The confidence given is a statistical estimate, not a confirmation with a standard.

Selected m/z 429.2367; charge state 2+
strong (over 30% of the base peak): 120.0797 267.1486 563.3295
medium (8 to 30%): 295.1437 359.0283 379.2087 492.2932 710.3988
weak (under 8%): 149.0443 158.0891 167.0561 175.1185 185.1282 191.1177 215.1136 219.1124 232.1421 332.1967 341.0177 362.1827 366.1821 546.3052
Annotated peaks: y1 175.1185 | y2 232.1421 | y3 379.2087 | y4 492.2932 | y5 563.3295 | y6 710.3988 | b2 295.1437 | b3 366.1821 | y2-NH3 215.1136 | y3-NH3 362.1827 | y5-NH3 546.3052 | a2 267.1486 | internal-AL 185.1282 | internal-FA-CO 191.1177 | internal-FA 219.1124 | internal-FAL 332.1967 | F immonium 120.0797
Likeliest peptide: FFALFGR
Match confidence: near certain, 99%
Calculated monoisotopic mass: 856.4596 Da | Bond coverage: 6 of 6 | Protein match: proline--tRNA ligase (HPBE_LOCUS5599, A0A3P7XHK6) | Location: 552-558 | Species: Heligmosomoides polygyrus

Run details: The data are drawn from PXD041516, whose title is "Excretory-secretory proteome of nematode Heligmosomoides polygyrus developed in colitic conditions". Sample organism: Heligmosomoides polygyrus bakeri. Experimental condition: material: excretory-secretory products; time: L4 stage (6 days post infection). Enzyme used for proteolysis: trypsin. Measurements were performed with LTQ Orbitrap Elite as the instrument.